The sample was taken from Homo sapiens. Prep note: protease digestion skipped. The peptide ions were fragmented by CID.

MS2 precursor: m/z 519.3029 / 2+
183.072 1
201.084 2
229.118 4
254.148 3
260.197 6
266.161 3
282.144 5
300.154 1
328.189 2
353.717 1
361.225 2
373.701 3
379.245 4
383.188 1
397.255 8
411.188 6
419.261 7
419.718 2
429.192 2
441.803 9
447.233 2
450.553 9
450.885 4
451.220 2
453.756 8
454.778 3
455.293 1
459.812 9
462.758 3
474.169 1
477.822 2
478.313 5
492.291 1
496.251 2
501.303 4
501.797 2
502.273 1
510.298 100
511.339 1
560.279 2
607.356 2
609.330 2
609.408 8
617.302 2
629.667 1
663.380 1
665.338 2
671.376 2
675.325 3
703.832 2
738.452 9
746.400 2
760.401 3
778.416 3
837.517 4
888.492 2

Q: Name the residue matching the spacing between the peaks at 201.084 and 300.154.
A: Gap of 99.070 observed, consistent with residue mass 99.068 for valine (V).

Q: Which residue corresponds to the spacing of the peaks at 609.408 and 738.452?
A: Gap: 129.044 | Match: glutamate (E) | Residue mass: 129.043

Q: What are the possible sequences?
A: EAVEVIHKL
Certainty: 99%

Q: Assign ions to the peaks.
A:
b2: 201.084
int. VE: 229.118
y2: 260.197
int. HK: 266.161
b3-H2O: 282.144
b3: 300.154
y3-H2O: 379.245
y3: 397.255
b4-H2O: 411.188
y7²⁺: 419.261
b4: 429.192
b8²⁺: 453.756
y8²⁺: 454.778
int. VIHK: 478.313
prec-H2O²⁺: 510.298
y5: 609.408
y6: 738.452
b7-H2O: 760.401
b7: 778.416
y7: 837.517
b8-H2O: 888.492

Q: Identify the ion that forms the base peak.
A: The peak at m/z 510.298 comes from prec-H2O²⁺, that is, the whole peptide after loss of water.

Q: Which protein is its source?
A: Putative neutrophil cytosol factor 1B (NCF1B, A6NI72), residues 252 to 260; number of other genes with the same peptide: 2.

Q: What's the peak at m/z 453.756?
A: The peak at m/z 453.756 is b8²⁺: the first 8 residues (EAVEVIHK), charge 2+.

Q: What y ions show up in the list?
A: y2, y3, y5, y6, y7 and y8.